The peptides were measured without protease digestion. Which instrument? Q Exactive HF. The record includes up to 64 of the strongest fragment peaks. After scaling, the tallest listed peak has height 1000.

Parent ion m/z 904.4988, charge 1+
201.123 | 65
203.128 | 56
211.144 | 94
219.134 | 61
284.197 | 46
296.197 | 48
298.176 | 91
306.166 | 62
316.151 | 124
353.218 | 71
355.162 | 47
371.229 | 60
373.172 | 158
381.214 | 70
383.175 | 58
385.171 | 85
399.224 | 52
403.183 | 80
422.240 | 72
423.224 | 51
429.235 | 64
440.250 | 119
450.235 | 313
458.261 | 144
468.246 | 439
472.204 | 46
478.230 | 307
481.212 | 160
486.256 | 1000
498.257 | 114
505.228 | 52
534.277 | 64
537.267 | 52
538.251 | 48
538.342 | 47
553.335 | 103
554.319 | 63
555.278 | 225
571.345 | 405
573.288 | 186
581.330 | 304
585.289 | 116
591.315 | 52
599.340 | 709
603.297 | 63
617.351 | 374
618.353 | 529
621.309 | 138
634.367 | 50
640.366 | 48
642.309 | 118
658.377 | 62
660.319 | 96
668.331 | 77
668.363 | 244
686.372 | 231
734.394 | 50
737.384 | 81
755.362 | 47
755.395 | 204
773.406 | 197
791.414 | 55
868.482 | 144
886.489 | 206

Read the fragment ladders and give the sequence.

A precursor at m/z 904.4988 with charge 1+ means a neutral mass of 903.492 Da.

y series | from C-terminus | start H2O + H+ (19.018):
y2 219.134: +200.116 = a gap, perhaps L/I + S, or T + V
y3 306.166: +87.032 = S
y5 534.277: +228.111 = a gap, perhaps D + L/I, or E + V, or M + P
y6 621.309: +87.032 = S
y7 734.394: +113.085 = L/I
y8 791.414: +57.020 = G
End of the y ladder to MH+: 113.08 = L/I

b series read N-terminus first; origin at a proton (1.007):
b 284.197: +283.190 = a gap, left open
b 371.229: +87.032 = S
b 486.256: +115.027 = D
b 599.340: +113.084 = L/I
b 686.372: +87.032 = S
b 773.406: +87.034 = S
MH+ - H2O - last b ion: 113.08 = L/I

IGISDISSL matches; calculated mass 903.491 Da. These steps cannot tell L from I.

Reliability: secure
Peak assignments:
* 219.134 = y2
* 306.166 = y3
* 534.277 = y5
* 621.309 = y6
* 734.394 = y7
* 791.414 = y8
* 284.197 = b3
* 371.229 = b4
* 486.256 = b5
* 599.340 = b6
* 686.372 = b7
* 773.406 = b8
* 201.123 = y2-18
* 603.297 = y6-18
* 353.218 = b4-18
* 468.246 = b5-18
* 581.330 = b6-18
* 668.363 = b7-18
* 755.395 = b8-18
* 458.261 = a5
* 571.345 = a6
* 658.377 = a7
* 886.489 = prec-18
* 316.151 = ISD internal
* 373.172 = GISD internal
* 403.183 = SDIS internal
* 429.235 = ISDI internal